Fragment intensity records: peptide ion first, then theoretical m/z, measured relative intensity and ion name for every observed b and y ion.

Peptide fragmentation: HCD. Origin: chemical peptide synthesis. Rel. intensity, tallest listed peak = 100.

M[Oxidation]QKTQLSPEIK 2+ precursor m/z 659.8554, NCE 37
486.292 , 100 <y4> / 147.113 , 87 <y1> / 260.197 , 82 <y2> / 915.515 , 46 <y8> / 573.324 , 40 <y5>
276.101 , 33 <b2> / 1043.609 , 21 <y9> / 686.408 , 19 <y6> / 833.419 , 17 <b7> / 404.196 , 12 <b3>
814.467 , 11 <y7> / 746.387 , 9 <b6> / 1059.514 , 9 <b9> / 389.239 , 8 <y3> / 522.308 , 8 <y9++>
505.244 , 7 <b4> / 633.302 , 6 <b5> / 930.471 , 5 <b8>

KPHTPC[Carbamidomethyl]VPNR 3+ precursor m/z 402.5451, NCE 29
386.215 , 100 <y3> / 175.119 , 15 <y1> / 485.283 , 14 <y4> / 361.176 , 14 <b6++> / 742.366 , 14 <y6>
193.611 , 13 <y3++> / 645.314 , 10 <y5> / 371.687 , 8 <y6++> / 721.345 , 8 <b6> / 289.162 , 6 <y2>
226.155 , 5 <b2> / 464.262 , 5 <b4> / 843.414 , 4 <y7> / 363.214 , 3 <b3> / 281.161 , 3 <b5++>
539.267 , 2 <y9++> / 410.710 , 2 <b7++> / 561.314 , 1 <b5> / 820.413 , 1 <b7> / 232.634 , 1 <b4++>

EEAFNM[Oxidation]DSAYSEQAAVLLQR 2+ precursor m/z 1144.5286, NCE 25
529.346 , 100 <y4> / 1114.621 , 84 <y10> / 1277.685 , 75 <y11> / 416.262 , 46 <y3> / 303.178 , 41 <y2>
628.414 , 35 <y5> / 1550.781 , 32 <y14> / 1435.754 , 31 <y13> / 770.488 , 29 <y7> / 1348.722 , 28 <y12>
898.547 , 27 <y8> / 1027.589 , 25 <y9> / 699.451 , 22 <y6> / 175.119 , 21 <y1> / 1015.486 , 19 <y18++>
979.967 , 17 <y17++> / 906.433 , 16 <y16++> / 1011.372 , 9 <b9> / 1759.712 , 8 <b16> / 1174.436 , 7 <b10>
853.303 , 6 <b7> / 1697.816 , 6 <y15>

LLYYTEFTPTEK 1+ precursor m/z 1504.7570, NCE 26
474.256 , 100 <y4> / 575.304 , 53 <y5> / 722.372 , 39 <y6> / 1031.508 , 36 <b8> / 952.462 , 19 <y8>
851.415 , 19 <y7> / 930.461 , 16 <b7> / 1115.526 , 16 <y9> / 1278.589 , 14 <y10> / 783.392 , 13 <b6>
390.239 , 9 <b3> / 1358.651 , 5 <b11> / 654.350 , 5 <b5> / 227.175 , 4 <b2> / 553.302 , 4 <b4>
1128.561 , 3 <b9> / 377.203 , 2 <y3>

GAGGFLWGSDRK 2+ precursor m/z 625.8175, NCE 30
748.374 , 100 <y6> / 562.294 , 84 <y5> / 861.458 , 49 <y7> / 561.788 , 31 <y10++> / 390.177 , 19 <b5>
303.214 , 17 <y2> / 503.261 , 13 <b6> / 1122.569 , 11 <y10> / 533.277 , 10 <y9++> / 243.109 , 10 <b4>
1008.526 , 9 <y8> / 505.273 , 9 <y4> / 504.767 , 8 <y8++> / 689.341 , 8 <b7> / 431.233 , 7 <y7++>
597.307 , 7 <y11++> / 129.066 , 6 <b2> / 374.690 , 4 <y6++> / 418.241 , 4 <y3> / 147.113 , 4 <y1>
1065.548 , 4 <y9> / 186.087 , 3 <b3> / 1104.522 , 2 <b11> / 552.765 , 2 <b11++> / 948.421 , 2 <b10>
746.362 , 1 <b8>